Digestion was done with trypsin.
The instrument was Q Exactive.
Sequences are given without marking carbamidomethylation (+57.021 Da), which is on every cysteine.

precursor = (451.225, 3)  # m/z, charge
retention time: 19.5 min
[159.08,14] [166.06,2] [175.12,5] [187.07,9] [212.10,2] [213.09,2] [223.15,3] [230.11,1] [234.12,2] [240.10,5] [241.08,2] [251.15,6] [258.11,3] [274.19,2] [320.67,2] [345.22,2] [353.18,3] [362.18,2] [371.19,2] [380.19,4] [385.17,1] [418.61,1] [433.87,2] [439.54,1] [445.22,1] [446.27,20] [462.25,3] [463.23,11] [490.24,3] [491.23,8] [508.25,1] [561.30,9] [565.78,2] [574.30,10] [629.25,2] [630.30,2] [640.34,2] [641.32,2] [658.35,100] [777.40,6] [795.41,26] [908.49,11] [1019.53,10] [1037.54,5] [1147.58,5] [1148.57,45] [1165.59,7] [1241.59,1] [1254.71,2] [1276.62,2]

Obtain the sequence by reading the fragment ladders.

With a charge of 3+, the precursor at m/z 451.225 amounts to 1350.653 Da as a neutral molecule.

y ions read from the C-terminal end; the starting point is water plus a proton (19.018):
y1 175.12: +156.10 = R
y2 274.19: +99.07 = V
y3 345.22: +71.03 = A
y4 446.27: +101.05 = T
y5 561.30: +115.03 = D
y6 658.35: +97.05 = P
y7 795.41: +137.06 = H
y8 908.49: +113.08 = L/I
y9 1037.54: +129.05 = E
y10 1165.59: +128.05 = Q
Mass difference, last y ion to MH+: 186.07 = perhaps W, or A + D, or E + G (order unknown)

Together the steps give [gap 186.07]QELHPDTAVR, with each open stretch written as its mass. Each L may be isoleucine.

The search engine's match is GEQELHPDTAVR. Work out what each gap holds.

186.07: GE, 186.064 by calculation
Peptide mass: 1350.653 Da (calculated).

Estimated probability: 99%
Peaks accounted for: 175.12 is y1, 274.19 is y2, 345.22 is y3, 446.27 is y4, 561.30 is y5, 658.35 is y6, 795.41 is y7, 908.49 is y8, 1037.54 is y9, 1165.59 is y10, 187.07 is b2, 640.34 is y6-H2O, 641.32 is y6-NH3, 320.67 is y6-H2O 2+, 777.40 is y7-H2O, 1019.53 is y9-H2O, 1147.58 is y10-H2O, 1148.57 is y10-NH3, 574.30 is y10-H2O 2+, 1276.62 is y11-H2O, 159.08 is a2, 445.22 is precursor-H2O 3+, 213.09 is int. PD, 223.15 is int. LH-CO, 230.11 is int. EQ-CO, 240.10 is int. EQ-H2O, 251.15 is int. LH, 258.11 is int. EQ, 353.18 is int. QEL-H2O, 362.18 is int. ELH-H2O, 371.19 is int. QEL, 380.19 is int. ELH, 385.17 is int. PDTA, 463.23 is int. LHPD, 508.25 is int. QELH